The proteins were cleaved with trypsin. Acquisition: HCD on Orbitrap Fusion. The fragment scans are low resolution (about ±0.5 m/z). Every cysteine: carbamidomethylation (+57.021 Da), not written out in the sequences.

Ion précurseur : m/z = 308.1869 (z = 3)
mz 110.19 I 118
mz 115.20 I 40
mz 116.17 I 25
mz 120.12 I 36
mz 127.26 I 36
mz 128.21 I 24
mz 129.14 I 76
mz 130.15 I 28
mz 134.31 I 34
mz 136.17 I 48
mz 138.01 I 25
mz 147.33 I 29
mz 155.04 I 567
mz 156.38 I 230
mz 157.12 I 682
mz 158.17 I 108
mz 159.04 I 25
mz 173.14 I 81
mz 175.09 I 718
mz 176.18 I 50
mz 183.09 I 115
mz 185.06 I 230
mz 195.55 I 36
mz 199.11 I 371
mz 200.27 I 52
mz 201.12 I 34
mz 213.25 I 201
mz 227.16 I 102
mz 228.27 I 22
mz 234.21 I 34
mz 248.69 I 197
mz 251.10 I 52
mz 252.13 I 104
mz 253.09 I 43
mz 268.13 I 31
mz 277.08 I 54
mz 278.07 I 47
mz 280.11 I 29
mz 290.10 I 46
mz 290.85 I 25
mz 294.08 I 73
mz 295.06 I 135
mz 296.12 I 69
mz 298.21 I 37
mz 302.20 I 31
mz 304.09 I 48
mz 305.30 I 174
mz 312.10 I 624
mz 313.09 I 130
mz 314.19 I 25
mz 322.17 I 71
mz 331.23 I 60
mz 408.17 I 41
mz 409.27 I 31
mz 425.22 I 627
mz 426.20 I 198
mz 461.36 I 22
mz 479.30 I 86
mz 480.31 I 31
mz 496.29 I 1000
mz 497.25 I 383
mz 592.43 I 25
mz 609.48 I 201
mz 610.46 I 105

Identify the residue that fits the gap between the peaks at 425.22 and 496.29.
With a residue mass of 71.04, alanine (A) matches the gap of 71.07.

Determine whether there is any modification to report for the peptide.
No, none.

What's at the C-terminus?
Arginine (R).

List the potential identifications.
EALLALHR
Certainty: 0.99

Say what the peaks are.
y1 (175.09), y2 (312.10), y3 (425.22), y3++ (213.25), y4 (496.29), y4++ (248.69), y5 (609.48), y5++ (305.30), y1-H2O (157.12), y2-NH3 (295.06), y3-NH3 (408.17), y4-NH3 (479.30), b2-H2O (183.09), a2 (173.14), H immonium (110.19), y3 isotope (426.20), y4 isotope (497.25), y5 isotope (610.46)

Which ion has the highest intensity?
Peak at m/z 496.29, assigned y4: the last 4 residues (ALHR), charge 1+.